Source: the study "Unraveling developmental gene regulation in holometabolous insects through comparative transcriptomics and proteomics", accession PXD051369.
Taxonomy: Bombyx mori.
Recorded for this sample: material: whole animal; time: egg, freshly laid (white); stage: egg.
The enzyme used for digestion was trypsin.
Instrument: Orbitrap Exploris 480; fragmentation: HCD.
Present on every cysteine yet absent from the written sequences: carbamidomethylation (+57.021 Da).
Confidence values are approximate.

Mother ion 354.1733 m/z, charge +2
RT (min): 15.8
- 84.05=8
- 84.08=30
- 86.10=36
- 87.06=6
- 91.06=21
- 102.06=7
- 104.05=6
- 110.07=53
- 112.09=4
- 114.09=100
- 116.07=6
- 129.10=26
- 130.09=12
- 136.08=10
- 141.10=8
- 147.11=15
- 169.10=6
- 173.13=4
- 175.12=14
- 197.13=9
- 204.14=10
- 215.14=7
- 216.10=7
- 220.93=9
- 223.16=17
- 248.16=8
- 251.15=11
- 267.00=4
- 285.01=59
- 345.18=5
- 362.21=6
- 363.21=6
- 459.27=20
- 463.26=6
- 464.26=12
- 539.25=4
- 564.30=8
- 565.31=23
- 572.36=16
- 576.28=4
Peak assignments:
y(1) +K	147.11
y(2) +G	204.14
y(5) +YGD	539.25
b(2) +PA	169.10
y(1)-18	129.10
y(1)-17	130.09
a(2)	141.10
imm(K-17)	84.08
imm(Y)	136.08
Best candidate: PAYGDGK
Posterior probability: 30%
Also possible: other (70%)
Neutral mass: 706.332 Da